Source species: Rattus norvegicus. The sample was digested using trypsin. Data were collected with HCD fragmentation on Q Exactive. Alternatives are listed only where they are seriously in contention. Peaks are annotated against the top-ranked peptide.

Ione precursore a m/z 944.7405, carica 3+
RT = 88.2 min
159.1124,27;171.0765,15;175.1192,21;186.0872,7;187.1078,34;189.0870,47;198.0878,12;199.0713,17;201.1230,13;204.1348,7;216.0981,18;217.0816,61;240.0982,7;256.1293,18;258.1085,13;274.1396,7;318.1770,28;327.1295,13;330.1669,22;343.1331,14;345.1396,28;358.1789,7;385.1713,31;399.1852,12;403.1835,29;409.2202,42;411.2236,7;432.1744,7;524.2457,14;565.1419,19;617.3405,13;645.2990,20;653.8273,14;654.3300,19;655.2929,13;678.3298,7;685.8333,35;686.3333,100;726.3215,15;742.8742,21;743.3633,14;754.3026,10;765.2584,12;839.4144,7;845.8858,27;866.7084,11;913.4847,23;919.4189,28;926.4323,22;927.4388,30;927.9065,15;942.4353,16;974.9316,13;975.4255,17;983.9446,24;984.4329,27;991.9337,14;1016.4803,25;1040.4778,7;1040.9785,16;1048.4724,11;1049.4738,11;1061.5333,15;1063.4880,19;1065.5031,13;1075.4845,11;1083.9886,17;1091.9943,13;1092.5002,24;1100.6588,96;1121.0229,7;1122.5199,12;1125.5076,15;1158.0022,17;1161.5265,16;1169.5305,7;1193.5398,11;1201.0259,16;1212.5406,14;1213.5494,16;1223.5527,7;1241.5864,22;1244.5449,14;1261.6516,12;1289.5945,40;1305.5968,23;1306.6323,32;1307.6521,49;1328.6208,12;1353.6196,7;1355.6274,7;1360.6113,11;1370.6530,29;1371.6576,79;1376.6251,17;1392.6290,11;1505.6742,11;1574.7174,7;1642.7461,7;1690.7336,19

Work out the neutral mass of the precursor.
By the relation M = (m/z − 1.00728) × 3, M is 2831.200 Da.

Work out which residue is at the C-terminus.
That is arginine (R).

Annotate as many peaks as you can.
y1 (175.1192); a2 (189.0870); b2-H2O (199.0713); b2 (217.0816); b3-H2O (327.1295); int(SIE) (330.1669); b3 (345.1396); y3 (409.2202); b4 (432.1744); y4 (524.2457); y11^2 (645.2990); y5 (655.2929); y6 (726.3215); y7 (839.4144); y15^2 (845.8858); y16^2 (919.4189); y8 (926.4323); y17-H2O^2 (974.9316); y17-NH3^2 (975.4255); y17^2 (983.9446); y18^2 (1040.4778); y18^2 isotope (1040.9785); y9 (1063.4880); y19-NH3^2 (1075.4845); y19^2 (1083.9886); y21^2 (1201.0259); y22-CH4SO^2 (1212.5406); y22^2 (1244.5449); y11 (1289.5945); y12 (1376.6251); y13 (1505.6742); y15 (1690.7336)

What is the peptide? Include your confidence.
SEQSSM[Oxidation]SIEFGQESPEHSLAMDFSR [very strong, 99%]